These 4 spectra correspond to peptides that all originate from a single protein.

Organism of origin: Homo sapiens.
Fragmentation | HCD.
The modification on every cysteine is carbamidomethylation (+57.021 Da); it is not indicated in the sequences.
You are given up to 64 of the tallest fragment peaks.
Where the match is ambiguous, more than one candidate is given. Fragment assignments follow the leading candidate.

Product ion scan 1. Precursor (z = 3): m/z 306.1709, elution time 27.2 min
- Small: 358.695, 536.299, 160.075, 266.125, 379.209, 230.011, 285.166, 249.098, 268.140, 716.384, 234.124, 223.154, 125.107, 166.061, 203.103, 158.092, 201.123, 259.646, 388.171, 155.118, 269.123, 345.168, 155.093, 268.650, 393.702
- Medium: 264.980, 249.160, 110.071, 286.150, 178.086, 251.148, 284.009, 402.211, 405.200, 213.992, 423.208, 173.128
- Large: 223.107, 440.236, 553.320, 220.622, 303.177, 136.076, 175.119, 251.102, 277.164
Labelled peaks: 175.119 y1; 303.177 y2; 440.236 y3; 220.622 y3²⁺; 553.320 y4; 277.164 y4²⁺; 716.384 y5; 358.695 y5²⁺; 402.211 y6²⁺; 201.123 b2; 158.092 y1-NH3; 285.166 y2-H2O; 286.150 y2-NH3; 423.208 y3-NH3; 536.299 y4-NH3; 268.650 y4-NH3²⁺; 393.702 y6-NH3²⁺; 173.128 a2; 223.107 internal SY-CO; 223.154 internal IH-CO; 251.102 internal SY; 251.148 internal IH; 266.125 internal HQ; 379.209 internal IHQ; 110.071 H immonium; 136.076 Y immonium
Top candidate: LSYIHQR, very high

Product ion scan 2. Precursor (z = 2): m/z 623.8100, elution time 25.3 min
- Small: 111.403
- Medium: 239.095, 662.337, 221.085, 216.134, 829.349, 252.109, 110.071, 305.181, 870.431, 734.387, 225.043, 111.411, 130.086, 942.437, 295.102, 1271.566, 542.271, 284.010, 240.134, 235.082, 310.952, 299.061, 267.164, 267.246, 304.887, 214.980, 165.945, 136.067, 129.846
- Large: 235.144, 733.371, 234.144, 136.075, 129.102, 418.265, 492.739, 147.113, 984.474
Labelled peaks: 147.113 y1; 234.144 y2; 305.181 y3; 418.265 y4; 662.337 y6; 733.371 y7; 870.431 y8; 984.474 y9; 492.739 y9²⁺; 542.271 y10²⁺; 829.349 b7; 942.437 b8; 129.102 y1-H2O; 130.086 y1-NH3; 216.134 y2-H2O; 235.144 a2; 252.109 internal NH; 110.071 H immonium; 136.075 Y immonium
Top candidate: YVNHAEDLASK, high

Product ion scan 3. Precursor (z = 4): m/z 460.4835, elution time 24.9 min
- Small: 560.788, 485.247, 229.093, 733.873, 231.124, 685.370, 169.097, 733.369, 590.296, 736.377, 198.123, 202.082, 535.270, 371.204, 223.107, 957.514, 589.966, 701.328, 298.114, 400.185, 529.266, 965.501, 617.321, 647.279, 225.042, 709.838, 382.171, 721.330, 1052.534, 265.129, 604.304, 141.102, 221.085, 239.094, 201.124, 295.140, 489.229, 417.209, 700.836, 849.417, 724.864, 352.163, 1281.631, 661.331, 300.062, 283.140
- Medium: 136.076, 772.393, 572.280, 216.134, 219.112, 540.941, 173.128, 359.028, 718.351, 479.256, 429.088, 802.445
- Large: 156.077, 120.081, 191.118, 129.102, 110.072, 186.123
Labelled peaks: 156.077 y1; 371.204 y3; 485.247 y4; 572.280 y5; 685.370 y6; 772.393 y7; 957.514 y9; 479.256 y9²⁺; 560.788 y10²⁺; 604.304 y11²⁺; 661.331 y12²⁺; 718.351 y13²⁺; 540.941 y15³⁺; 589.966 y16³⁺; 219.112 b2; 709.838 y13-NH3²⁺; 701.328 b7-H2O; 191.118 a2; 173.128 internal SL-CO; 186.123 internal GK; 198.123 internal KS-H2O; 201.124 internal SL; 202.082 internal NS; 216.134 internal KS; 229.093 internal NN; 417.209 internal SNSK; 110.072 H immonium; 120.081 F immonium; 136.076 Y immonium; 590.296 y16³⁺ M+1
Top candidate: AFGKNNSYGKSLSNSKH, very high

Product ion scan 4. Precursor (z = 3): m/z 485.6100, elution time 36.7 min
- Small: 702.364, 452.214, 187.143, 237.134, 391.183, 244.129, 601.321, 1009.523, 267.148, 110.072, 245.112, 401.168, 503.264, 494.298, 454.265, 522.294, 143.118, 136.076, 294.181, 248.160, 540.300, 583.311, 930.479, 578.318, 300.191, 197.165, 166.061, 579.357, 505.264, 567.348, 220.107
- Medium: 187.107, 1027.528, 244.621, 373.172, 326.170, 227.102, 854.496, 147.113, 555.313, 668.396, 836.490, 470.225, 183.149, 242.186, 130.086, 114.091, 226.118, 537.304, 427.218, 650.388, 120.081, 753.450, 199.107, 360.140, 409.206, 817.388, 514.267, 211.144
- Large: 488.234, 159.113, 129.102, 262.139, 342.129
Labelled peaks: 147.113 y1; 262.139 y2; 391.183 y3; 488.234 y4; 244.621 y4²⁺; 601.321 y5; 702.364 y6; 817.388 y7; 930.479 y8; 1027.528 y9; 514.267 y9²⁺; 578.318 y10²⁺; 187.107 b2; 300.191 b3; 753.450 b7; 854.496 b8; 129.102 y1-H2O; 130.086 y1-NH3; 244.129 y2-H2O; 245.112 y2-NH3; 373.172 y3-H2O; 470.225 y4-H2O; 583.311 y5-H2O; 1009.523 y9-H2O; 505.264 y9-H2O²⁺; 836.490 b8-H2O; 159.113 a2; 183.149 internal PL-CO; 199.107 internal PE-CO; 211.144 internal PL; 227.102 internal PE; 242.186 internal IK; 326.170 internal PLD; 342.129 internal PED; 427.218 internal PLDT; 454.265 internal KPLD; 540.300 internal PLDTI
Top candidate: SVIKPLDTIPEDK, very high

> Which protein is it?
Cyclin-dependent kinase 14 (CDK14, O94921).

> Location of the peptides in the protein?
SVIKPLDTIPEDK (57-69), LSYIHQR (244-250), YVNHAEDLASK (388-398), AFGKNNSYGKSLSNSKH (453-469).

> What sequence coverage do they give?
10% coverage, from 48 of 469 residues.